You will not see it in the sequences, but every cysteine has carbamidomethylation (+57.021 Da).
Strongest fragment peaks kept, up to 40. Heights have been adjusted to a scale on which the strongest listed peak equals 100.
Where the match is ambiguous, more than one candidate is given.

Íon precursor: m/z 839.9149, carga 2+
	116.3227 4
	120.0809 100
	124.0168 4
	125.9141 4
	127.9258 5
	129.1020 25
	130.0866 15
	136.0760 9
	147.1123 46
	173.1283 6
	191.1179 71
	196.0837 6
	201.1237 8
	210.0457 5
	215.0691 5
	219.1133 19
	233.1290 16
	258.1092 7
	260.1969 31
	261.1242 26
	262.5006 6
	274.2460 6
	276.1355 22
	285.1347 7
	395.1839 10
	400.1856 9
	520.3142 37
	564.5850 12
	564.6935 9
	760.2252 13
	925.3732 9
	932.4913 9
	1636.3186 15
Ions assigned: 120.08 Imm-F | 129.10 y1-H2O | 130.09 y1-NH3 | 136.08 Imm-Y | 147.11 y1 | 191.12 a2 | 219.11 b2 | 233.13 internal PY-CO | 258.11 internal QE | 260.20 y2 | 261.12 internal PY | 276.14 internal FQ | 285.13 internal HF | 400.19 internal QEAA | 520.31 y4 | 932.49 y7
Candidates: {"AFQEAAEHFQPYIK": "probable, 90%"}
Molecular formula: C79H111N19O22
Precursor mass error: +0.1 ppm
From protein: Calsequestrin-2 (Casq2, O09161)
Location: 181-194
Taxon: Mus musculus
Order taken from the database: A1-F2, Q3-E7, H8-Q10, P11-Y12

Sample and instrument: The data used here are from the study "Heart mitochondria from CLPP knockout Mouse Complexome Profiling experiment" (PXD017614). Species of origin: Mus musculus. Sample conditions: material: heart mitochondria; extract: digitonin, BN-PAGE gel slices. Proteins were digested with trypsin. These spectra were measured on Q Exactive. The peak lists were processed by MaxQuant, which moves fragments of known charge to their 1+ m/z.